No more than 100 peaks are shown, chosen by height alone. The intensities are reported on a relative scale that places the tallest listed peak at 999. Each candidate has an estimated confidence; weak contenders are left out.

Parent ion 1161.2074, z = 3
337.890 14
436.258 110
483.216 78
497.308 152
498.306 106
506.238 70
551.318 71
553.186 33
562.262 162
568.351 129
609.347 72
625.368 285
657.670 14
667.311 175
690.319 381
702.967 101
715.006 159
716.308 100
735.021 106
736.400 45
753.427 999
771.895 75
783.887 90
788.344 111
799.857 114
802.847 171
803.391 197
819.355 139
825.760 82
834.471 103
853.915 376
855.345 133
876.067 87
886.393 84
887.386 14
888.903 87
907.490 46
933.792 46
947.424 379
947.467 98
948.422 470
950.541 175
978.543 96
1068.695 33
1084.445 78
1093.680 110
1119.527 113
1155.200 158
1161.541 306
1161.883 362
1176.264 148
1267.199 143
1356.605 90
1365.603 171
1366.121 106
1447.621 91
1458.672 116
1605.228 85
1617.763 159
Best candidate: AALLQAGQPGADAADEGLGAEQGGSEGLGAEQGGSEGR (prob. 90%)
Elemental formula: C140H225N45O59; Intensity explained: 43%; Bond coverage: 13 of 37; Taxon: Chlamydomonas reinhardtii; Neutral mass: 3480.600 Da
Peak labels: 562.262: y6, 690.319: y7, 819.355: y8, 947.424: y10, 667.311: y14^2, 1447.621: y16, 788.344: y17^2, 497.308: b5, 568.351: b6, 625.368: b7, 753.427: b8, 907.490: b10, 978.543: b11, 1356.605: y30-NH3^2, 1605.228: y35-NH3^2, 551.318: b6-NH3, 736.400: b8-NH3, 950.541: a11, 1155.200: precursor-H2O^3

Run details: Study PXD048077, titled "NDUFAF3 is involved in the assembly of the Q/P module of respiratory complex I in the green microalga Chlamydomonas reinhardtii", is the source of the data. The sample comes from Chlamydomonas reinhardtii. Sample conditions: material: purified mitochondria; extract: immunoprecipitation eluate. enzyme=trypsin. The peptides were measured on Q Exactive.